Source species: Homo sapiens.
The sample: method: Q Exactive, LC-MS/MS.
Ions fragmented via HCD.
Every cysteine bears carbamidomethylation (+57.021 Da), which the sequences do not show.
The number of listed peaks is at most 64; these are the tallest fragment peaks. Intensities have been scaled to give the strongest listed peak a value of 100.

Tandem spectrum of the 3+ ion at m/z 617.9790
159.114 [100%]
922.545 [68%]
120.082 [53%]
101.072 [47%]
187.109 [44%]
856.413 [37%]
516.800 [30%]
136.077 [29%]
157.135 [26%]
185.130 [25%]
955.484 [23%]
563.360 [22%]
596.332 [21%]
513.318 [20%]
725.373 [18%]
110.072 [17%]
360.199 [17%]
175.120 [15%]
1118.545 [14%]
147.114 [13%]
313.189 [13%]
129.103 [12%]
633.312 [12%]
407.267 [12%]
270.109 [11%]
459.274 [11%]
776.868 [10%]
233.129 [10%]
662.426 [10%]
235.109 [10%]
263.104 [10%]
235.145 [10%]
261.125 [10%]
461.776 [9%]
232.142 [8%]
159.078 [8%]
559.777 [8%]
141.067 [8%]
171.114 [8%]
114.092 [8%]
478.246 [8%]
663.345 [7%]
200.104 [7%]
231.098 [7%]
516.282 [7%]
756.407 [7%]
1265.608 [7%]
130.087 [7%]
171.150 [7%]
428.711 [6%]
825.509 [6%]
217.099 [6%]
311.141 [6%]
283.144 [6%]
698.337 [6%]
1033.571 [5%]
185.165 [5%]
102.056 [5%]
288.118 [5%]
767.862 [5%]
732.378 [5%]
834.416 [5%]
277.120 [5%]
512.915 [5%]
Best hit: SVIGTEFYVMEHVQGR
Match confidence: high, 99%
Calculated mass: 1850.8985 Da | Precursor error: +9.0 ppm | Bond coverage: 12 of 15 | Protein match: Acyl-CoA dehydrogenase family member 11 (ACAD11, Q709F0) | Taxon: Homo sapiens | Observed mass: 1850.915 Da
Marked peaks:
159.114 [100%] <a2>
922.545 [68%] <unassigned>
120.082 [53%] <Imm-F>
101.072 [47%] <Imm-Q>
187.109 [44%] <b2>
856.413 [37%] <y7>
516.800 [30%] <unassigned>
136.077 [29%] <Imm-Y>
157.135 [26%] <unassigned>
185.130 [25%] <unassigned>
955.484 [23%] <y8>
563.360 [22%] <unassigned>
596.332 [21%] <y5>
513.318 [20%] <unassigned>
725.373 [18%] <y6>
110.072 [17%] <Imm-H>
360.199 [17%] <y3>
175.120 [15%] <y1>
1118.545 [14%] <y9>
147.114 [13%] <unassigned>
313.189 [13%] <unassigned>
129.103 [12%] <unassigned>
633.312 [12%] <y10 2+>
407.267 [12%] <unassigned>
270.109 [11%] <int(GTE-H2O)>
459.274 [11%] <y4>
776.868 [10%] <y13 2+>
233.129 [10%] <unassigned>
662.426 [10%] <unassigned>
235.109 [10%] <unassigned>
263.104 [10%] <unassigned>
235.145 [10%] <unassigned>
261.125 [10%] <unassigned>
461.776 [9%] <unassigned>
232.142 [8%] <y2>
159.078 [8%] <int(GT)>
559.777 [8%] <y9 2+>
141.067 [8%] <int(GT-H2O)>
171.114 [8%] <int(IG)>
114.092 [8%] <unassigned>
478.246 [8%] <y8 2+>
663.345 [7%] <unassigned>
200.104 [7%] <unassigned>
231.098 [7%] <int(TE)>
516.282 [7%] <unassigned>
756.407 [7%] <unassigned>
1265.608 [7%] <y10>
130.087 [7%] <unassigned>
171.150 [7%] <unassigned>
428.711 [6%] <y7 2+>
825.509 [6%] <unassigned>
217.099 [6%] <unassigned>
311.141 [6%] <int(FY)>
283.144 [6%] <int(FY-CO)>
698.337 [6%] <unassigned>
1033.571 [5%] <unassigned>
185.165 [5%] <unassigned>
102.056 [5%] <Imm-E>
288.118 [5%] <int(GTE)>
767.862 [5%] <y13-H2O 2+>
732.378 [5%] <unassigned>
834.416 [5%] <unassigned>
277.120 [5%] <int(EF)>
512.915 [5%] <unassigned>